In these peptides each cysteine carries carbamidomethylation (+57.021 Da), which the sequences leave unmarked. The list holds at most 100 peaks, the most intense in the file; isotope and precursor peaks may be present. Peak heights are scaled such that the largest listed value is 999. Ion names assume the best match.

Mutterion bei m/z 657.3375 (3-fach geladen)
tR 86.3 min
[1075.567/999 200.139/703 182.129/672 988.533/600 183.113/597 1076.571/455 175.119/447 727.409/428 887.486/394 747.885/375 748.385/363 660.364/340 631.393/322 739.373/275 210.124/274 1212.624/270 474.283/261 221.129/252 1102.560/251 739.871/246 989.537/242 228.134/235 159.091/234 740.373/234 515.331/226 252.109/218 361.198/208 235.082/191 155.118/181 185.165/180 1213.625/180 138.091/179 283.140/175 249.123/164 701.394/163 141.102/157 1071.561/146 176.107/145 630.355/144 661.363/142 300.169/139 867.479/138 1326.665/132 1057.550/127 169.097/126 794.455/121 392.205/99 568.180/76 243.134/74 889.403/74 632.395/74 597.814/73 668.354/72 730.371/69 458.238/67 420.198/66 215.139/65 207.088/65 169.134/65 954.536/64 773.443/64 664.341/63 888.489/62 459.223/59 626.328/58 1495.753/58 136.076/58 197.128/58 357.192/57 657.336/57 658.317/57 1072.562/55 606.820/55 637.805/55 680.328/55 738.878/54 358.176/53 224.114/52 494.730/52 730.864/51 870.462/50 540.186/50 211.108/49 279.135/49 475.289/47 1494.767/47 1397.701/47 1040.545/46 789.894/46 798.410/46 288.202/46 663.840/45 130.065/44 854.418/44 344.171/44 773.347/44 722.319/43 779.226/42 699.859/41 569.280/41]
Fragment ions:
1075.57  y8
200.14  a2
988.53  y7
1076.57  y8 M+1
175.12  y1
887.49  y6
747.89  y12++
748.39  y12++ M+1
660.36  y4
739.37  y12-NH3++
210.12  b2-H2O
1212.62  y9
474.28  y3
221.13  internal FT-CO
739.87  y12-NH3++ M+1
989.54  y7 M+1
228.13  b2
159.09  Imm-W
740.37  y12-NH3++ M+2
252.11  internal NH
361.20  y2
1213.63  y9 M+1
283.14  internal PAN
249.12  internal FT
141.10  internal PA-CO
661.36  y4 M+1
300.17  internal LW
1326.67  y10
1057.55  y8-H2O
169.10  internal PA
597.81  y9-H2O++
458.24  b4-H2O
420.20  internal PANH
773.44  y5
664.34  y10++ M+1
888.49  y6 M+1
459.22  b4-NH3
626.33  b6-H2O
357.19  b3-H2O
657.34  precursor+++
606.82  y9++
738.88  y12-H2O++
358.18  b3-NH3
224.11  internal NH-CO
870.46  y6-NH3
211.11  b2-NH3
475.29  y3 M+1
1494.77  y12
1397.70  y11
789.89  y13-NH3++
798.41  y13++
663.84  y10++
344.17  y2-NH3
Best candidate: QVFTPANHSTNLWLWR
Confidence in the match: 0.99
Molecular formula: C92H132N26O23 | Theoretical neutral mass: 1968.9959 Da | Precursor error: -2.6 ppm | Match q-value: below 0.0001 | Protein match: Lipoxygenase (KK1_043046, A0A151R074) | Residues: 529-544 | Species: Cajanus cajan

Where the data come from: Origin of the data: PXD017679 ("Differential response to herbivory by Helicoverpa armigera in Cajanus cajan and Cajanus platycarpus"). Source organism: Cajanus cajan. Conditions of this sample: material: leaf. Digested with trypsin. Run on Q Exactive HF.